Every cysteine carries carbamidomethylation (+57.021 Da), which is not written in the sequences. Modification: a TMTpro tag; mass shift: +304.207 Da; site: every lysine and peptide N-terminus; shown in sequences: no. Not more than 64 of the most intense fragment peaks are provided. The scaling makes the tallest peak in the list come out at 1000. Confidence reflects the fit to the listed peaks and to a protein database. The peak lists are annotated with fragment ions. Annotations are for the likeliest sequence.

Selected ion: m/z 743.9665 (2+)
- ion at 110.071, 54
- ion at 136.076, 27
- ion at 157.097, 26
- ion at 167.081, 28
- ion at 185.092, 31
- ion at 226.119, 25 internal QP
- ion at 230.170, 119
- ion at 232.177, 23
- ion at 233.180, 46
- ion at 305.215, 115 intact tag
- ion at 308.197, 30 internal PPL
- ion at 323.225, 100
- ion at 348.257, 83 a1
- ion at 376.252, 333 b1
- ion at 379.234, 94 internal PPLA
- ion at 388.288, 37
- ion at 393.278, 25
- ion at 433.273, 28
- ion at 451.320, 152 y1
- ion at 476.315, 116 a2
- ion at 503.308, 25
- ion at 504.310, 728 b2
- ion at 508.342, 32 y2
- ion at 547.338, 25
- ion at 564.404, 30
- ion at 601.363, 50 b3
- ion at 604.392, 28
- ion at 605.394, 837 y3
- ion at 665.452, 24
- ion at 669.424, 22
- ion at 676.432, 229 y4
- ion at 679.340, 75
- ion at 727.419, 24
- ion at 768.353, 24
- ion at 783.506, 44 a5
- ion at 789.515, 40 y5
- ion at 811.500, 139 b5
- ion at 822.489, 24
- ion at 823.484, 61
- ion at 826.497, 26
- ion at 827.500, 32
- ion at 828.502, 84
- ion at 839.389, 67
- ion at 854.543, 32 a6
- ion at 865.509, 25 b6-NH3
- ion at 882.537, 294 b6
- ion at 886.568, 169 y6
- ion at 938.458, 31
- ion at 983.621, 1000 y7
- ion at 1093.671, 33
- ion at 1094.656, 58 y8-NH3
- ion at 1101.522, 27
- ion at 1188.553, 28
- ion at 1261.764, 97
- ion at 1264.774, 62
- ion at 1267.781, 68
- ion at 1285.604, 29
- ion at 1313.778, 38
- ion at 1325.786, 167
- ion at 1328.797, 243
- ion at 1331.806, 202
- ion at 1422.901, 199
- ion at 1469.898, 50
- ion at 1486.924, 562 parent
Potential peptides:
1. AQPPLAPGK | 0.99
Formula: C56[13C]14H117N13[15N]4O17
Monoisotopic mass: 1485.9164 Da
Share of listed intensity explained: 68%
Bonds covered: 8 of 8
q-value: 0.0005
Neutral mass: 1485.918 Da
Order not fixed by the main ion series: none

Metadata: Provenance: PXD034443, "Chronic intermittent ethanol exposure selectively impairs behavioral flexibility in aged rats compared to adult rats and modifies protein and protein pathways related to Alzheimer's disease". Origin (species): Rattus norvegicus. Sample conditions: material: hippocampus; time: young adult (8 weeks old at start); tmt mix: ethanol gavage and water gavage rats; fraction: 10. The proteins had been digested by trypsin. Spectrometer: Q Exactive HF.